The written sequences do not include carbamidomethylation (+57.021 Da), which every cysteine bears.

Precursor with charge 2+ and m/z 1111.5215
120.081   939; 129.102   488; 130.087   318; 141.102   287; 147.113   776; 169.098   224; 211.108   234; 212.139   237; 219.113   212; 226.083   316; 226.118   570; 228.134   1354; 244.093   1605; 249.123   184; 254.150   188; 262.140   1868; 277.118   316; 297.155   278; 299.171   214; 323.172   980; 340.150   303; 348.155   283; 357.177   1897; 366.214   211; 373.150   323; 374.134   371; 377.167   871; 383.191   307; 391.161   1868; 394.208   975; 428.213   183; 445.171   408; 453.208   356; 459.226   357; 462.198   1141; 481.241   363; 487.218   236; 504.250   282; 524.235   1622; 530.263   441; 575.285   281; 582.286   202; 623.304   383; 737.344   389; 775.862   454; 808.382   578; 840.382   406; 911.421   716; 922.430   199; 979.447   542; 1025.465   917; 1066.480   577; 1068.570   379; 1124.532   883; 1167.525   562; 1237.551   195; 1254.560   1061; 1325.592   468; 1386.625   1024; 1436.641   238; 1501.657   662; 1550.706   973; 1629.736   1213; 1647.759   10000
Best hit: INEFAPPQASTSGNANVFDDK
How sure: confident
Elemental formula: C96H144N26O35
Monoisotopic mass: 2221.0287 Da
Matched intensity: 80%
Backbone bonds with an ion: 18 of 20
Order not fixed by the main ion series: I1-N2, P7-Q8
Identified fragments:
120.081: immonium F
129.102: y1-H2O
130.087: y1-NH3
141.102: int(AP-CO)
147.113: y1
169.098: int(AP)
211.108: b2-NH3
219.113: int(FA)
226.083: int(NE-H2O)
226.118: int(PQ)
228.134: b2
244.093: int(NE)
249.123: int(EF-CO)
262.140: y2
277.118: int(EF)
297.155: int(PQA)
323.172: int(PPQ)
340.150: b3-NH3
348.155: int(EFA)
357.177: b3
373.150: int(NEF-H2O)
377.167: y3
391.161: int(NEF)
394.208: int(APPQ)
462.198: int(NEFA)
481.241: int(PPQAS)
487.218: b4-NH3
504.250: b4
524.235: y4
575.285: b5
582.286: int(PPQAST)
623.304: y5
737.344: y6
775.862: y15++
808.382: y7
922.430: y8
979.447: y9
1066.480: y10
1167.525: y11
1254.560: y12
1325.592: y13
1436.641: y14-NH3
1550.706: y15
1647.759: y16

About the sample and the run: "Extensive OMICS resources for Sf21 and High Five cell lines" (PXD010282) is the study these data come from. Species listed for the study: Spodoptera frugiperda and Trichoplusia ni. Recorded for this sample: strain: Sf21; material: cells; extract: tryptic peptides, high pH reversed-phase prefractionated; method: MaxQuant Andromeda peak list, HCD FTMS. The digesting enzyme was trypsin. The software merged each recognised isotope cluster into one peak at charge 1.